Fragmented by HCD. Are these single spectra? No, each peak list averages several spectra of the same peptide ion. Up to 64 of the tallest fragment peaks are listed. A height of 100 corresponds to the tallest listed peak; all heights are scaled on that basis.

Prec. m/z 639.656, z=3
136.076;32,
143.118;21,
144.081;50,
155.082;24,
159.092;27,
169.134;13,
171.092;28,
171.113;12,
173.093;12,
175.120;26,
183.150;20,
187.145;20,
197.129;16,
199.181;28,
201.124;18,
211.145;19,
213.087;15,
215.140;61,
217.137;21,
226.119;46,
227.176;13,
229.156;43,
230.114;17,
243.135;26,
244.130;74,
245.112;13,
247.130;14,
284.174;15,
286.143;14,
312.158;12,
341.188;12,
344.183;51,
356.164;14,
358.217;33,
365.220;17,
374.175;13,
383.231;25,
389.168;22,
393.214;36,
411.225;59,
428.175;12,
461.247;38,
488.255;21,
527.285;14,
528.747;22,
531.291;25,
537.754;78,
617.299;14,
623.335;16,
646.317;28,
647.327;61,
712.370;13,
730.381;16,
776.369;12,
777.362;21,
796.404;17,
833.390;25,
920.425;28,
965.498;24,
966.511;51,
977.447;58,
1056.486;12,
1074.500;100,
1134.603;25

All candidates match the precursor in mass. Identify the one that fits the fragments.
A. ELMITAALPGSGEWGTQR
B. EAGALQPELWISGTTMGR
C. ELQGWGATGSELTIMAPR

A. Matched b and y ions: 12 for A, 2 for B and 2 for C.

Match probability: 0.99
Ion assignments:
159.092	imm(W)
175.120	y1
215.140	a2
226.119	int TAA-18
243.135	b2
244.130	int TAA
356.164	b3-18
358.217	int LMI
374.175	b3
428.175	int PGSGE
461.247	y4
528.747	y10-18^2
537.754	y10^2
647.327	y5
712.370	b7-18
730.381	b7
776.369	y6
833.390	y7
920.425	y8
977.447	y9
1056.486	y10-18
1074.500	y10